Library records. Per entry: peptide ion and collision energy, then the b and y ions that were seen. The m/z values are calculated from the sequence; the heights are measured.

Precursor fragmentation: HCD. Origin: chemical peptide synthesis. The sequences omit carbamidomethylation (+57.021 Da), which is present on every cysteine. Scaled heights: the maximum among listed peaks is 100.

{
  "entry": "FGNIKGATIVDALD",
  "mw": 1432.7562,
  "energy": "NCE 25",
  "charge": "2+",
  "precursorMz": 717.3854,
  "mz_values": [134.045, 205.097, 247.129, 318.166, 319.140, 432.224, 433.193, 451.758, 501.293, 532.261, 558.806, 560.319, 594.325, 615.340, 645.345, 650.867, 688.378, 746.393, 789.425, 902.509, 1001.578, 1116.605, 1187.642],
  "intensity_values": [1, 1, 26, 3, 3, 4, 3, 5, 9, 3, 100, 2, 46, 1, 1, 5, 5, 1, 6, 18, 12, 10, 31],
  "ion": ["y1", "b2", "y2", "y3", "b3", "b4", "y4", "b9^2+", "b10^2+", "y5", "b11^2+", "b5", "b12^2+", "y12^2+", "y6", "b13^2+", "b7", "y7", "b8", "b9", "b10", "b11", "b12"]
}

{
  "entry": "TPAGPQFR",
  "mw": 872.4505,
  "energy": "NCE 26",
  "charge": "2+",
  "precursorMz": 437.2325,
  "mz_values": [175.119, 199.108, 270.145, 274.153, 302.664, 322.187, 327.166, 338.182, 386.709, 450.246, 547.299, 552.278, 604.320, 675.357, 772.410],
  "intensity_values": [2, 15, 9, 7, 3, 2, 4, 3, 100, 1, 16, 1, 44, 59, 8],
  "ion": ["y1", "b2", "b3", "y4^2+", "y5^2+", "y2", "b4", "y6^2+", "y7^2+", "y3", "y4", "b6", "y5", "y6", "y7"]
}

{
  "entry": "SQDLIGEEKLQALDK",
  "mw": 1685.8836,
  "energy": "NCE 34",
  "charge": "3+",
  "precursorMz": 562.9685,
  "mz_values": [147.113, 216.098, 262.140, 331.125, 375.224, 408.253, 444.209, 446.261, 472.774, 537.295, 557.293, 565.806, 574.320, 622.348, 678.890, 687.404, 736.404, 800.433, 815.499, 944.541, 1073.584, 1113.579, 1130.605, 1243.689],
  "intensity_values": [29, 63, 44, 56, 14, 5, 14, 23, 11, 5, 29, 100, 24, 70, 20, 40, 53, 2, 21, 21, 8, 4, 61, 8],
  "ion": ["y1", "b2", "y2", "b3", "y3", "y7^2+", "b4", "y4", "y8^2+", "y9^2+", "b5", "y10^2+", "y5", "y11^2+", "y12^2+", "y6", "y13^2+", "y14^2+", "y7", "y8", "y9", "b10", "y10", "y11"]
}

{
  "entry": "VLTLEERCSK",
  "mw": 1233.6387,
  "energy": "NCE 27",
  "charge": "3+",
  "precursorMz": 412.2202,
  "mz_values": [147.113, 213.160, 234.145, 275.642, 314.207, 340.163, 394.175, 404.685, 461.227, 511.750, 544.774, 550.277, 568.292, 679.319, 808.362, 921.446, 1022.494],
  "intensity_values": [2, 8, 1, 1, 1, 3, 1, 6, 16, 100, 1, 3, 40, 6, 17, 5, 1],
  "ion": ["y1", "b2", "y2", "y4^2+", "b3", "y5^2+", "y3", "y6^2+", "y7^2+", "y8^2+", "b9^2+", "y4", "y9^2+", "y5", "y6", "y7", "y8"]
}